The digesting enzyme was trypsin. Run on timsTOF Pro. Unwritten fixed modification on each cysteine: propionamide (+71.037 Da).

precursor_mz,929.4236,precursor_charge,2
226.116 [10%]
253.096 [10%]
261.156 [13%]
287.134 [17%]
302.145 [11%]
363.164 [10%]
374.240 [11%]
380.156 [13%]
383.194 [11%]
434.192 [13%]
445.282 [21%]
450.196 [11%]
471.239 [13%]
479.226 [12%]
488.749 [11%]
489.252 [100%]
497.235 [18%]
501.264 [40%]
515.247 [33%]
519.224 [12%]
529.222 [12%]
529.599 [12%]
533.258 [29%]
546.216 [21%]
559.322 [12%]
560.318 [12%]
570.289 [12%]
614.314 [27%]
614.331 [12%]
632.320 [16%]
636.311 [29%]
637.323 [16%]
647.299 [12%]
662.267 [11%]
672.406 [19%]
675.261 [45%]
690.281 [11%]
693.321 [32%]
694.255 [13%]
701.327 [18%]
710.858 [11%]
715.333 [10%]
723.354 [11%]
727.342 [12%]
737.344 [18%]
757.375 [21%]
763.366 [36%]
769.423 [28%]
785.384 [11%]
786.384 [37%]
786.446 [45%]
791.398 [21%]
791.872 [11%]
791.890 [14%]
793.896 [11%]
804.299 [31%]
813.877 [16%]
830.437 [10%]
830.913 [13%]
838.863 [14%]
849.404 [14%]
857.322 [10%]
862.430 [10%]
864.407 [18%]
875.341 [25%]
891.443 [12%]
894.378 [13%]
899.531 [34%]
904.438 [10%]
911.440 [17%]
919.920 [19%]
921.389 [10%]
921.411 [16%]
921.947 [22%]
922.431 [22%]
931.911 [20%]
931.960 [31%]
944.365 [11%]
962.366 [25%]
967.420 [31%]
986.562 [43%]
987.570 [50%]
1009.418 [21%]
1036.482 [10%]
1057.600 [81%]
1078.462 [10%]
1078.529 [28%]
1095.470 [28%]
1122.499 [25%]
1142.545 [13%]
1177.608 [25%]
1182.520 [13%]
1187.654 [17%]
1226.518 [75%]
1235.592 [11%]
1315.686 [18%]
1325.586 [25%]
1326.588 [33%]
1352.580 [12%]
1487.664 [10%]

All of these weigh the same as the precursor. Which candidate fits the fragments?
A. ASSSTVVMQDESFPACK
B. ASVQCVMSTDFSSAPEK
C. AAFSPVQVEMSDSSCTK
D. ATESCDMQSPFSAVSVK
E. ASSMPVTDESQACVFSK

A, which is ASSSTVVMQDESFPACK. The b and y ion matches total 11 for A, 0 for B, 0 for C, 0 for D and 0 for E.

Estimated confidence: high
Explained peaks: 434.192 is b5, 471.239 is y4-H2O, 489.252 is y4, 515.247 is b6-H2O, 533.258 is b6, 614.314 is b7-H2O, 632.320 is b7, 636.311 is y5, 723.354 is y6, 763.366 is b8, 967.420 is y8, 1078.462 is y9-NH3, 1095.470 is y9, 1226.518 is y10, 1325.586 is y11, 1326.588 is y11 isotope, 1352.580 is b13-NH3